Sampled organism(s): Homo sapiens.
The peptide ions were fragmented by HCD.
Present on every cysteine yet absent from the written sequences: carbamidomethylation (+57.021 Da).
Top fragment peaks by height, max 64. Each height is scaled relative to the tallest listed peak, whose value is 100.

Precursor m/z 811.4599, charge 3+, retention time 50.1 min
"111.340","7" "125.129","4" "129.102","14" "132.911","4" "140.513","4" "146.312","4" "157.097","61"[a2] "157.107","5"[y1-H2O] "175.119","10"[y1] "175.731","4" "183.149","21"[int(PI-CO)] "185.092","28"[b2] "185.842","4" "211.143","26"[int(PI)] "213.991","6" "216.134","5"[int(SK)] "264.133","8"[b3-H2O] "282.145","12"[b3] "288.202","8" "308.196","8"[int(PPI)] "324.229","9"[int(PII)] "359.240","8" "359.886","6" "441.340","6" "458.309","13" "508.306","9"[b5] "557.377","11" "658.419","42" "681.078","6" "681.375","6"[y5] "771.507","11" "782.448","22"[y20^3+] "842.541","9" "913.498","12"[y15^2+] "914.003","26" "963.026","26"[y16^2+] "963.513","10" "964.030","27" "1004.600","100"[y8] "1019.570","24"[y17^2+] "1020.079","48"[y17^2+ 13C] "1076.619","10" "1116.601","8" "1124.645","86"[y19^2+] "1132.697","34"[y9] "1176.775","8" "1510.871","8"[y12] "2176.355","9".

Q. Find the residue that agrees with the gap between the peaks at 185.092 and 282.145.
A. Spacing 97.053 -> proline (P), residue mass 97.053.

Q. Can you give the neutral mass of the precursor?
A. 2431.358 Da, i.e. (m/z − 1.00728) × 3.

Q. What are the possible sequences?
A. SPPIIVGEEYSKKPLILVYMR
Confidence in the match: 0.99